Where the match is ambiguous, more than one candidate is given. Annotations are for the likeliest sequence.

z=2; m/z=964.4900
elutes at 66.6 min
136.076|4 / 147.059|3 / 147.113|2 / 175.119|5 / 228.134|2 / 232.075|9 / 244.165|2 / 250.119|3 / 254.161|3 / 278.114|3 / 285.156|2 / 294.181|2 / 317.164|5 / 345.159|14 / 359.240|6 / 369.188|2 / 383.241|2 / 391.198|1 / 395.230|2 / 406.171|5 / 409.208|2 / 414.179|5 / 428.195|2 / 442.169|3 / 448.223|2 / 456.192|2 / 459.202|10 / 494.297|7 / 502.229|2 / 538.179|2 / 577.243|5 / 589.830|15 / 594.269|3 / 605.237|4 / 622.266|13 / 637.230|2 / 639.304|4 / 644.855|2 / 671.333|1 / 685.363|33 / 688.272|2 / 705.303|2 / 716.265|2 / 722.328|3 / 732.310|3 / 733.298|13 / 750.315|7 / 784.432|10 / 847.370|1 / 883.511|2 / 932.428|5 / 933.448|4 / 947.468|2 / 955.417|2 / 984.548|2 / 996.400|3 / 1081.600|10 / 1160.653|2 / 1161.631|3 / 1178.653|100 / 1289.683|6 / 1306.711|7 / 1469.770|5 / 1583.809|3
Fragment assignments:
136.076	imm. Y
147.059	a1
175.119	y1
228.134	IN internal
232.075	b2
250.119	NY-CO internal
278.114	NY internal
285.156	GIN internal
317.164	a3
345.159	b3
359.240	y3
391.198	INY internal
395.230	PPTV internal
406.171	NYQ internal
459.202	b4
494.297	PPTVV internal
589.830	y12^2
594.269	a5
605.237	b5-NH3
622.266	b5
644.855	y13-H2O^2
685.363	y7
732.310	b6-H2O
733.298	b6-NH3
784.432	y8
847.370	b7
984.548	y10
1081.600	y11
1160.653	y12-H2O
1161.631	y12-NH3
1178.653	y12
1289.683	y13-NH3
1306.711	y13
1469.770	y14
1583.809	y15
Interpretation: C(pam)GINYQPPTVVPGGDLAR (confidence 75%)
Observed mass: 1926.965 Da

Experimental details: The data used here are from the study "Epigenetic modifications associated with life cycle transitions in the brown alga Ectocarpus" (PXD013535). The sample originates from Ectocarpus siliculosus. Recorded for this sample: strain: Ec32; material: histones from isolated nuclei; extract: acid-extracted histones, SDS-PAGE gel band, protease digest. The protease used was trypsin. Peptides were fragmented with HCD and the spectra were recorded on Q Exactive HF-X.